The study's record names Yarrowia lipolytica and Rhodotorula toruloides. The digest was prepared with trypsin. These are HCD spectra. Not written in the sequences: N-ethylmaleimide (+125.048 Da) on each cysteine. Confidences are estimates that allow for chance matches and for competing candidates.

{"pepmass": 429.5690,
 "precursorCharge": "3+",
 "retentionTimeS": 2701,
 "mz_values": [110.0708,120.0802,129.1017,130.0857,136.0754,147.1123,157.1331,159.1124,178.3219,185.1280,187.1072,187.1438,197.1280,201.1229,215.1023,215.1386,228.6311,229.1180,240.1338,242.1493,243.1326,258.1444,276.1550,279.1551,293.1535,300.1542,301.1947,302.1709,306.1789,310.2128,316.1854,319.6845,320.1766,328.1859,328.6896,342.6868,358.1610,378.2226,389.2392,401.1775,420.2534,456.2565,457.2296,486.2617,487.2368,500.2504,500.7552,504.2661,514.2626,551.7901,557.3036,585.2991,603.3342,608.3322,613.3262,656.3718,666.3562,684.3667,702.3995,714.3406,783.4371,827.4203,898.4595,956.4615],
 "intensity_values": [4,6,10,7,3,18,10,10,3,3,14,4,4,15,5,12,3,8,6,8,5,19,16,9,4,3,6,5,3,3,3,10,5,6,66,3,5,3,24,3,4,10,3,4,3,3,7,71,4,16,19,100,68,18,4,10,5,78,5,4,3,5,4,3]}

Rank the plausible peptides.
ALRDEVVDLEK (near certain)

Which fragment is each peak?
147.11 = y1 +K | 276.16 = y2 +E | 389.24 = y3 +L | 504.27 = y4 +D | 603.33 = y5 +V | 302.17 = y5^2 | 702.40 = y6 +V | 551.79 = y9^2 +RDE | 608.33 = y10^2 +L | 185.13 = b2 +AL | 456.26 = b4 +RD | 228.63 = b4^2 | 585.30 = b5 +E | 293.15 = b5^2 | 684.37 = b6 +V | 342.69 = b6^2 | 783.44 = b7 +V | 898.46 = b8 +D | 129.10 = y1-18 | 130.09 = y1-17 | 258.14 = y2-18 | 487.24 = y4-17 | 666.36 = b6-18 | 157.13 = a2 | 557.30 = a5 | 656.37 = a6 | 187.11 = int. VD-28 | 201.12 = int. EV-28 | 215.10 = int. VD | 215.14 = int. LE-28 | 229.12 = int. EV | 243.13 = int. LE | 328.19 = int. EVV | 358.16 = int. DLE | 401.18 = int. RDE | 457.23 = int. VDLE | 514.26 = int. LRDE

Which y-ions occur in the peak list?
y1, y2, y3, y4, y5, y6, y9 and y10.